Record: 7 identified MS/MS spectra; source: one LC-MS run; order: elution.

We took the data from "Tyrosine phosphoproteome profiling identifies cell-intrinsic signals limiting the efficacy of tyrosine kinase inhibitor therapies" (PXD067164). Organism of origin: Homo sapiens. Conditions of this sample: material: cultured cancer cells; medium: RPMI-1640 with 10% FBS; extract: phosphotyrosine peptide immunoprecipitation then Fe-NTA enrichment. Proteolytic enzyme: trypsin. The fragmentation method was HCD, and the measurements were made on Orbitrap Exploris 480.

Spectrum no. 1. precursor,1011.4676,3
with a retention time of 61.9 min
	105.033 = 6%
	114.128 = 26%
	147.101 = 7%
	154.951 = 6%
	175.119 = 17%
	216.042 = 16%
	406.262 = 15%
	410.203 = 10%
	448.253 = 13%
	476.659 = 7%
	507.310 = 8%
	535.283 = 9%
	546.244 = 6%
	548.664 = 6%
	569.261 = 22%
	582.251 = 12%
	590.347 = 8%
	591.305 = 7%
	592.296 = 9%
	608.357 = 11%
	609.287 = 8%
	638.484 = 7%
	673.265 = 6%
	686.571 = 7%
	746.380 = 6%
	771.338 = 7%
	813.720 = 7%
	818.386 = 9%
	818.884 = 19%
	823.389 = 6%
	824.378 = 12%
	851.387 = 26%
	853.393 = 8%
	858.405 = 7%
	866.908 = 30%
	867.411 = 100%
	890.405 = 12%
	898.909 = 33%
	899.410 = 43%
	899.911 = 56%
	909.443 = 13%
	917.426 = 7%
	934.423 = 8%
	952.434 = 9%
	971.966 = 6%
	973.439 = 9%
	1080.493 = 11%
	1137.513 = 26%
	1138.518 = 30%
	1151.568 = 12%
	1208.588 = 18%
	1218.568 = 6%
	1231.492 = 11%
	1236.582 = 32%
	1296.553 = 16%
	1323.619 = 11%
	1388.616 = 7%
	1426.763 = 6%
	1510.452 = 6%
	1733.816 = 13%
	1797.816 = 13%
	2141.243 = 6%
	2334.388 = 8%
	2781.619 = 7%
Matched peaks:
175.12	y(1) +R
448.25	y(4) +TTA
535.28	y(5) +S
973.44	y(8) +YQM[Oxidation]
898.91	y(16)++
406.26	b(1) +[TMTpro]-T
507.31	b(2) +T
608.36	b(3) +T
851.39	b(4) +Y[Phospho]
952.43	b(5) +T
1080.49	b(6) +Q
1137.51	b(7) +G
1236.58	b(8) +V
746.38	y(7)-CH4SO
909.44	y(8)-CH4SO
1151.57	y(10)-CH4SO
1323.62	y(12)-CH4SO
866.91	y(16)-CH4SO++
590.35	b(3)-H2O
934.42	b(5)-H2O
1218.57	b(8)-H2O
823.39	a(4)
1208.59	a(8)
410.20	int(PPSQ)
582.25	int(PPSQGD)
216.04	imm. Y(ph)
899.41	y(16)++ M+1
899.91	y(16)++ M+2
1138.52	b(7) M+1
Likeliest peptide: [TMTpro]-TTTY[Phospho]TQGVPPSQGDLEYQM[Oxidation]STTAR
P(correct): 99%
Modifications: a TMTpro tag on the N-terminus, phosphorylation on Y4 and oxidation on M19 | Precursor mass error: +0.1 ppm | Bonds covered: 12 of 23 | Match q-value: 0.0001 | Protein's organism: Homo sapiens | Precursor neutral mass: 3031.381 Da

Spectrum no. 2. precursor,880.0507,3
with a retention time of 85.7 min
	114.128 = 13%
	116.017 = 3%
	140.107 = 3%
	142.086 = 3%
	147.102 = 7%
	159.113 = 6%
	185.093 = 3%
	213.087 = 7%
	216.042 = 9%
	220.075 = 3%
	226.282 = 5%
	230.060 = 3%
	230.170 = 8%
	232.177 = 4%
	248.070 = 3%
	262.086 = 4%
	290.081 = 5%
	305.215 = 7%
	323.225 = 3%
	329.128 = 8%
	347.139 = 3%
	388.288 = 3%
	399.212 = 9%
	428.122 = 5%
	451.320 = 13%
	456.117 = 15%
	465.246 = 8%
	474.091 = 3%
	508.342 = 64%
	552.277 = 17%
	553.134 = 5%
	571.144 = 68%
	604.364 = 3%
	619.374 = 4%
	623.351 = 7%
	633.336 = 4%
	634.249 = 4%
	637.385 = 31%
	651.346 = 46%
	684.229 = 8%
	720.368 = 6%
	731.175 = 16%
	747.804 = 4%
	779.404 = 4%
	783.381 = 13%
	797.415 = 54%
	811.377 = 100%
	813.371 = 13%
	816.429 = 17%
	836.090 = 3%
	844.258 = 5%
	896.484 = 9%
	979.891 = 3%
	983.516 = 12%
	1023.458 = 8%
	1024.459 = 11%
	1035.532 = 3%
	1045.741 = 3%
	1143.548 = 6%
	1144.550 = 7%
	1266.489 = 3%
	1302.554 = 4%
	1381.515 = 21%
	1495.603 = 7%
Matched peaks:
451.32	y(1) +K[TMTpro]
508.34	y(2) +G
637.39	y(3) +E
797.42	y(4) +C[Carbamidomethyl]
399.21	y(4)++
896.48	y(5) +V
983.52	y(6) +S
1143.55	y(7) +C[Carbamidomethyl]
465.25	b(1) +[TMTpro]-C[Carbamidomethyl]
552.28	b(2) +S
651.35	b(3) +V
811.38	b(4) +C[Carbamidomethyl]
1023.46	b(6) +PD
1266.49	b(7) +Y[Phospho]
1381.52	b(8) +D
619.37	y(3)-H2O
779.40	y(4)-H2O
633.34	b(3)-H2O
623.35	a(3)
783.38	a(4)
185.09	int(PD-CO)
213.09	int(PD)
220.08	int(C[Carbamidomethyl]S-CO)
230.06	int(C[Carbamidomethyl]S-H2O)
248.07	int(C[Carbamidomethyl]S)
262.09	int(C[Carbamidomethyl]E-CO)
290.08	int(C[Carbamidomethyl]E)
329.13	int(SVC[Carbamidomethyl]-H2O)
347.14	int(SVC[Carbamidomethyl])
456.12	int(PDY[Phospho])
474.09	int(DY[Phospho]D)
571.14	int(PDY[Phospho]D)
684.23	int(PDY[Phospho]DL)
844.26	int(PDY[Phospho]DLC[Carbamidomethyl])
216.04	imm. Y(ph)
305.22	tag ion
1024.46	b(6) M+1
1144.55	y(7) M+1
Likeliest peptide: [TMTpro]-C[Carbamidomethyl]SVC[Carbamidomethyl]PDY[Phospho]DLC[Carbamidomethyl]SVC[Carbamidomethyl]EGK[TMTpro] at M+1
P(correct): 90%
Modifications: a TMTpro tag on the N-terminus, carbamidomethylation on C1, carbamidomethylation on C4, phosphorylation on Y7, carbamidomethylation on C10, carbamidomethylation on C13 and a TMTpro tag on K16 | Bonds covered: 14 of 15 | Precursor neutral mass: 2637.130 Da (M+1 peak)

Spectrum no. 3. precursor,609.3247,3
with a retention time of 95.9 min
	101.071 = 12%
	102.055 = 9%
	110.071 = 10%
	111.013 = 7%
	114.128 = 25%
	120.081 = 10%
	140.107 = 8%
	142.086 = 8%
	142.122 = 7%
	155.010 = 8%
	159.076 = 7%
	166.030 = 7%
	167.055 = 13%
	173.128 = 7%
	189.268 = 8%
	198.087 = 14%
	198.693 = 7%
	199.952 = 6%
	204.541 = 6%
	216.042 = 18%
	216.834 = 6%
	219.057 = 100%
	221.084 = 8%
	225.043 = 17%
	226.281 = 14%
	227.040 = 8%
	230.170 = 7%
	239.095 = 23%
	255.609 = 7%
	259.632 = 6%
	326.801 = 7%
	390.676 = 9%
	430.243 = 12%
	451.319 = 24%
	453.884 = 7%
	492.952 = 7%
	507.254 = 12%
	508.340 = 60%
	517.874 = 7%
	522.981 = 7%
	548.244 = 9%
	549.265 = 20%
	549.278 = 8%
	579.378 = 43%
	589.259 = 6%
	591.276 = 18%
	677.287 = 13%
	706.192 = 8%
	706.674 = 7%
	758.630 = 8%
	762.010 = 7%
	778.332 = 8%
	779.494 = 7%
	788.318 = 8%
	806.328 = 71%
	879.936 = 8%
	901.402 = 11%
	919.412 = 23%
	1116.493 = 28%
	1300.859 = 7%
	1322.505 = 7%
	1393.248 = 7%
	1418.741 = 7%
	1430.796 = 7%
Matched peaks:
451.32	y(1) +K[TMTpro]
508.34	y(2) +G
579.38	y(3) +A
779.49	y(5) +SL
548.24	b(1) +[TMTpro]-Y[Phospho]
677.29	b(2) +E
806.33	b(3) +E
919.41	b(4) +L
788.32	b(3)-H2O
901.40	b(4)-H2O
1116.49	b(6)-H2O
778.33	a(3)
101.07	imm. Q
102.06	imm. E
216.04	imm. Y(ph)
Likeliest peptide: [TMTpro]-Y[Phospho]EELQSLAGK[TMTpro]
P(correct): 90%
Modifications: a TMTpro tag on the N-terminus, phosphorylation on Y1 and a TMTpro tag on K10 | Precursor mass error: +0.2 ppm | Bonds covered: 8 of 9 | Precursor neutral mass: 1824.952 Da

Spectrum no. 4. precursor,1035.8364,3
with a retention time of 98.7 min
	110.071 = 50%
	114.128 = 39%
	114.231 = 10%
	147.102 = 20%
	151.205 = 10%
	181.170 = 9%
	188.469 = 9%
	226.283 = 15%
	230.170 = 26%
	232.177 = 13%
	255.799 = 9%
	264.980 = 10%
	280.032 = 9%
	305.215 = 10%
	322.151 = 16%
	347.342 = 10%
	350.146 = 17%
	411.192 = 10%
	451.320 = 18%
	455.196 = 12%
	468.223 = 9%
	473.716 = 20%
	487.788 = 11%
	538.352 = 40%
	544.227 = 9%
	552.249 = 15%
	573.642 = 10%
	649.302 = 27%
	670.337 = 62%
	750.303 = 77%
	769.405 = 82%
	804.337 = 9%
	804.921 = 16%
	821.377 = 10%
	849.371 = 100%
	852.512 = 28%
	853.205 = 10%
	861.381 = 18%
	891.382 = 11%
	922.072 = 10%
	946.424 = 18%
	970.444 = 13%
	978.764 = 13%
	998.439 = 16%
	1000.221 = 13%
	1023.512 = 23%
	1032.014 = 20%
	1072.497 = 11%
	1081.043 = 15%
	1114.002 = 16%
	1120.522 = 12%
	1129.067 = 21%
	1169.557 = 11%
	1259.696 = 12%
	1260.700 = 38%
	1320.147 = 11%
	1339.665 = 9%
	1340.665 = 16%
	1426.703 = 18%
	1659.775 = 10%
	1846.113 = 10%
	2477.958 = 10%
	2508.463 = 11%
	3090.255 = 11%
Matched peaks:
451.32	y(1) +K[TMTpro]
538.35	y(2) +S
852.51	y(5) +SNI
1259.70	y(8) +PFY
804.92	y(11)++ +PDH
1032.01	y(15)++
1129.07	y(17)++ +PP
750.30	b(3) +[TMTpro]-SY[Phospho]D
849.37	b(4) +V
946.42	b(5) +P
821.38	a(4)
350.15	int(PDH)
455.20	int(PPME)
552.25	int(PPPME)
649.30	int(PPPPME)
110.07	imm. H
305.22	tag ion
Likeliest peptide: [TMTpro]-SY[Phospho]DVPPPPMEPDHPFYSNISK[TMTpro]
P(correct): 90%
Modifications: a TMTpro tag on the N-terminus, phosphorylation on Y2 and a TMTpro tag on K21 | Precursor mass error: +0.7 ppm | Bonds covered: 9 of 20 | Precursor neutral mass: 3104.487 Da

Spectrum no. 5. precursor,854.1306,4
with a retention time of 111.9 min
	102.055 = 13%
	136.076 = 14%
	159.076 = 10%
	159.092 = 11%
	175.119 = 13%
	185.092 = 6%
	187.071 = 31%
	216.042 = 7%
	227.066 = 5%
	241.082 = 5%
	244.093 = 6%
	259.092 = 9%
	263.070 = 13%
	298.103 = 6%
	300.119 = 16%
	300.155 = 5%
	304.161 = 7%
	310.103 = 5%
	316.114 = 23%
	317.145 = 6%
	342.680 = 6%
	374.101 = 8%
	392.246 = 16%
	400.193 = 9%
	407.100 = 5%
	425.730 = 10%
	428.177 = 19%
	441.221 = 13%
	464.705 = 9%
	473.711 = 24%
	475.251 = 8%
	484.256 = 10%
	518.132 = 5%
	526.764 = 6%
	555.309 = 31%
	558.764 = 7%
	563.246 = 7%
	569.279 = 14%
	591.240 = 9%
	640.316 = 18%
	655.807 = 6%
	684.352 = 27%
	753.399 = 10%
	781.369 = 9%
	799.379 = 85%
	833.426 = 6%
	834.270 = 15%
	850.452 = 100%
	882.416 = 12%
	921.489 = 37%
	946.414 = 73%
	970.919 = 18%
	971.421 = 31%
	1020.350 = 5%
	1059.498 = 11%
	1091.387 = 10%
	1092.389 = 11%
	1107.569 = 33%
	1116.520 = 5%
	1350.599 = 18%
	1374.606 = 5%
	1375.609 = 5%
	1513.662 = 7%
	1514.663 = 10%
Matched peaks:
175.12	y(1) +R
304.16	y(2) +E
441.22	y(3) +H
569.28	y(4) +Q
640.32	y(5) +A
753.40	y(6) +L
850.45	y(7) +P
425.73	y(7)++
921.49	y(8) +A
1107.57	y(9) +W
1350.60	y(10) +Y[Phospho]
1513.66	y(11) +Y
970.92	y(15)++
392.25	b(1) +[TMTpro]-S
555.31	b(2) +Y
684.35	b(3) +E
799.38	b(4) +D
946.41	b(5) +M[Oxidation]
1059.50	b(6) +I
1116.52	b(7) +G
1374.61	b(9) +EE
833.43	y(7)-NH3
781.37	b(4)-H2O
882.42	b(5)-CH4SO
159.08	int(GE-CO)
185.09	int(PS)
187.07	int(GE)
241.08	int(EE-H2O)
244.09	int(DQ)
259.09	int(EE)
263.07	int(DM[Oxidation])
298.10	int(GEE-H2O)
300.12	int(PSD)
300.16	int(IGE)
316.11	int(GEE)
407.10	int(YY[Phospho])
428.18	int(PSDQ)
591.24	int(PSDQY)
834.27	int(PSDQYY[Phospho])
102.06	imm. E
136.08	imm. Y
159.09	imm. W
216.04	imm. Y(ph)
971.42	y(15)++ M+1
1375.61	b(9) M+1
1514.66	y(11) M+1
Likeliest peptide: [TMTpro]-SYEDM[Oxidation]IGEEVPSDQYY[Phospho]WAPLAQHER
P(correct): 90%
Runners-up: [TMTpro]-SYEDM[Oxidation]IGEEVPSDQY[Phospho]YWAPLAQHER, probability 5%
Modifications: a TMTpro tag on the N-terminus, oxidation on M5 and phosphorylation on Y16 | Precursor mass error: +0.4 ppm | Bonds covered: 20 of 24 | Protein's organism: Homo sapiens | Precursor neutral mass: 3412.493 Da

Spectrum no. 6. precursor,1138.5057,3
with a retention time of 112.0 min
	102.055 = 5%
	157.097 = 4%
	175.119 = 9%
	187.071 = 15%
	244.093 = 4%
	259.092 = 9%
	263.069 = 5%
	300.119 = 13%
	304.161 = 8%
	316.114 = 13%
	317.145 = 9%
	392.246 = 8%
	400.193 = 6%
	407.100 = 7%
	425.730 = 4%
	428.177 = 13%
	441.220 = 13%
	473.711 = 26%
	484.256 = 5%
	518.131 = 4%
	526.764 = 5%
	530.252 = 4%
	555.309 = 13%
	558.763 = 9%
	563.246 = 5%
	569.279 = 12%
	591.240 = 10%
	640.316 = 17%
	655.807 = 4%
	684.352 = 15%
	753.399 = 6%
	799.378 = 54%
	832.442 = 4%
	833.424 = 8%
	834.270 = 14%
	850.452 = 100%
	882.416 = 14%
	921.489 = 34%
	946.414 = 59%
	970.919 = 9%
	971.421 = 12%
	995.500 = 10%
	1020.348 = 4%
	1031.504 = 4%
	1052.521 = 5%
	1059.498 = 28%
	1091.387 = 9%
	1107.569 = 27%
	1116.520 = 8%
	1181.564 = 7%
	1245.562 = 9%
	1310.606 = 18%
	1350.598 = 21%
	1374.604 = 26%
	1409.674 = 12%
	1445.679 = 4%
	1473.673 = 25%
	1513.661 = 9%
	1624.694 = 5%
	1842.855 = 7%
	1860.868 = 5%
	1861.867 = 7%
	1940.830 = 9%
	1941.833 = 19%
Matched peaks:
175.12	y(1) +R
304.16	y(2) +E
441.22	y(3) +H
569.28	y(4) +Q
640.32	y(5) +A
753.40	y(6) +L
850.45	y(7) +P
425.73	y(7)++
921.49	y(8) +A
1107.57	y(9) +W
1350.60	y(10) +Y[Phospho]
1513.66	y(11) +Y
1940.83	y(15)
970.92	y(15)++
392.25	b(1) +[TMTpro]-S
555.31	b(2) +Y
684.35	b(3) +E
799.38	b(4) +D
946.41	b(5) +M[Oxidation]
1059.50	b(6) +I
1116.52	b(7) +G
1245.56	b(8) +E
1374.60	b(9) +E
1473.67	b(10) +V
832.44	y(7)-H2O
833.42	y(7)-NH3
1624.69	y(12)-NH3
882.42	b(5)-CH4SO
995.50	b(6)-CH4SO
1052.52	b(7)-CH4SO
1181.56	b(8)-CH4SO
1310.61	b(9)-CH4SO
1409.67	b(10)-CH4SO
1031.50	a(6)
1445.68	a(10)
187.07	int(GE)
244.09	int(DQ)
259.09	int(EE)
263.07	int(DM[Oxidation])
300.12	int(PSD)
316.11	int(GEE)
407.10	int(YY[Phospho])
428.18	int(PSDQ)
591.24	int(PSDQY)
834.27	int(PSDQYY[Phospho])
102.06	imm. E
971.42	y(15)++ M+1
1941.83	y(15) M+1
Likeliest peptide: [TMTpro]-SYEDM[Oxidation]IGEEVPSDQYY[Phospho]WAPLAQHER
P(correct): 95%
Modifications: a TMTpro tag on the N-terminus, oxidation on M5 and phosphorylation on Y16 | Precursor mass error: +1.0 ppm | Bonds covered: 21 of 24 | Protein's organism: Homo sapiens | Precursor neutral mass: 3412.495 Da

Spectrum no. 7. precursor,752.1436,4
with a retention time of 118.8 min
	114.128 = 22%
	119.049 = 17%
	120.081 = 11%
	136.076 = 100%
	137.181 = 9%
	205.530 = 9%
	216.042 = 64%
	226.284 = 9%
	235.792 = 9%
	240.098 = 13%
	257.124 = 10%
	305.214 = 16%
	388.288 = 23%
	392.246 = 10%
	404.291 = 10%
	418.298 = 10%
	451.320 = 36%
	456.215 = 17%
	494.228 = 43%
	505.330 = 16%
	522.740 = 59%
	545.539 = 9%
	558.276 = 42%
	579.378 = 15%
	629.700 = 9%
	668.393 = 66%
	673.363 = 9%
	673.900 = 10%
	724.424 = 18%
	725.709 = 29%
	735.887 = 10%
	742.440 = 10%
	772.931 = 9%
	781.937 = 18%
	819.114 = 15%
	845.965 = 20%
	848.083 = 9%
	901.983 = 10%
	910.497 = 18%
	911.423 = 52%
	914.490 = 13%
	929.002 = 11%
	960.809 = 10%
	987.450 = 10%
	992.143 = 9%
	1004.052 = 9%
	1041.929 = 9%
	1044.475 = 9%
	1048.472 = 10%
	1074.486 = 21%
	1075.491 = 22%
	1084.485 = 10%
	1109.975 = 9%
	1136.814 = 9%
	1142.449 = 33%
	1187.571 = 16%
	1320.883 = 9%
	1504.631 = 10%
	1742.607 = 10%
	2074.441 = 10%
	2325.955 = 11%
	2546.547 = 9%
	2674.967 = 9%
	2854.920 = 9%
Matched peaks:
451.32	y(1) +K[TMTpro]
579.38	y(2) +Q
742.44	y(3) +Y
914.49	y(5) +GD
673.90	y(6)++ +K[TMTpro]
724.42	y(7)++ +T
781.94	y(8)++ +D
845.97	y(9)++ +Q
392.25	b(1) +[TMTpro]-S
505.33	b(2) +L
668.39	b(3) +Y
911.42	b(4) +Y[Phospho]
1074.49	b(5) +Y
1187.57	b(6) +I
772.93	y(8)-H2O++
136.08	imm. Y
216.04	imm. Y(ph)
305.21	tag ion
1075.49	b(5) M+1
Likeliest peptide: [TMTpro]-SLYY[Phospho]YIQQDTK[TMTpro]GDYQK[TMTpro]
P(correct): 99%
Modifications: a TMTpro tag on the N-terminus, phosphorylation on Y4, a TMTpro tag on K11 and a TMTpro tag on K16 | Precursor mass error: +1.6 ppm | Bonds covered: 14 of 15 | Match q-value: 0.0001 | Precursor neutral mass: 3004.545 Da